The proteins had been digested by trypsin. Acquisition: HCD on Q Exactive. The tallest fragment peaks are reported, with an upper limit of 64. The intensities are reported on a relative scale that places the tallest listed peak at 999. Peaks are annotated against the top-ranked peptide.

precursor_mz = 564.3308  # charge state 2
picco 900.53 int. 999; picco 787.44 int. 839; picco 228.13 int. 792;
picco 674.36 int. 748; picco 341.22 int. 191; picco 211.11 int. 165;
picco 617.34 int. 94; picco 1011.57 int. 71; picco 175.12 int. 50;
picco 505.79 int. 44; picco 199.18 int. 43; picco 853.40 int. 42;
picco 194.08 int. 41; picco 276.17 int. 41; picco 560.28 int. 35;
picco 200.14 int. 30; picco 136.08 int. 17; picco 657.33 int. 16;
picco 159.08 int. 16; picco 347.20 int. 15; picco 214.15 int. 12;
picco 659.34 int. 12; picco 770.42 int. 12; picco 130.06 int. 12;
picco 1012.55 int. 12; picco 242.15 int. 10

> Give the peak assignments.
175.12 -> y1, 200.14 -> a2, 211.11 -> b2-NH3, 214.15 -> int(QI-CO), 228.13 -> b2, 242.15 -> int(QI), 276.17 -> y2, 341.22 -> b3, 347.20 -> y3, 505.79 -> y10-H2O 2+, 617.34 -> y6, 657.33 -> y7-NH3, 674.36 -> y7, 770.42 -> y8-NH3, 787.44 -> y8, 900.53 -> y9

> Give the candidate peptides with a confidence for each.
1) VQIIGGNVATR - almost certain

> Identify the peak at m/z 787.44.
At m/z 787.44: y8, corresponding to the last 8 residues (IGGNVATR), charge 1+.

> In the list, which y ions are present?
y1, y2, y3, y6, y7, y8 and y9.

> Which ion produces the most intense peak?
m/z 900.53 is identified as y9, representing the last 9 residues (IIGGNVATR), charge 1+.